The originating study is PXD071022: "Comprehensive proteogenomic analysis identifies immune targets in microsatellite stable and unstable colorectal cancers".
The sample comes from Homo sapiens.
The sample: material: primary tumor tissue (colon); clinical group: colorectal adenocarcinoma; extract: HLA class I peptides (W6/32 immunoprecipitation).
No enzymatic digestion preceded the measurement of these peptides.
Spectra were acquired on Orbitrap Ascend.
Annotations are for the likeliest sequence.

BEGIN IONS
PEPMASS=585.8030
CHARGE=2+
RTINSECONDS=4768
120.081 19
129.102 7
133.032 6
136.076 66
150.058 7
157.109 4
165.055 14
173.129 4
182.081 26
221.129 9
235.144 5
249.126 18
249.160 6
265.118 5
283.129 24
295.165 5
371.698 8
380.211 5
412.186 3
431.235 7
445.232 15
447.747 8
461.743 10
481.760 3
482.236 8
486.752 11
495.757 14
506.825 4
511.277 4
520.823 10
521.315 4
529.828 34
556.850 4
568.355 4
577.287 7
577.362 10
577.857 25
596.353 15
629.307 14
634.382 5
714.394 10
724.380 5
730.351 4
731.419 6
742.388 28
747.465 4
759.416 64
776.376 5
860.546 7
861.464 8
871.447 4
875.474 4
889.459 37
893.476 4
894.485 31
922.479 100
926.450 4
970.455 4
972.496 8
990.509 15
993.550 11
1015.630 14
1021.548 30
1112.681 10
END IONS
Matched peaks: imm. Y = 136.076 | y1 = 150.058 | y2 = 249.126 | b6-NH3²⁺ = 371.698 | b6²⁺ = 380.211 | y3 = 412.186 | b7²⁺ = 461.743 | b8²⁺ = 511.277 | a5 = 568.355 | parent-NH3²⁺ = 577.287 | b5 = 596.353 | a6 = 731.419 | b6-NH3 = 742.388 | b6 = 759.416 | a7 = 894.485 | b7 = 922.479 | a8 = 993.550 | b8 = 1021.548
Proposed peptide: QRPTIYYVM
Confidence: fairly confident
Competing matches: -
PTMs: none | Matched intensity: 48% | Cleavages seen: 4 of 8 | Protein's organism: Homo sapiens | Measured neutral mass: 1169.591 Da | Order taken from the database: Q1-I5
Probable second peptide in the scan: KTDHFIFTY, charge 2, m/z 586.29; its peaks: y1 = 182.081 | y2 = 283.129 | b4 = 482.236 | b5 = 629.307 | b7 = 889.459 | b8 = 990.509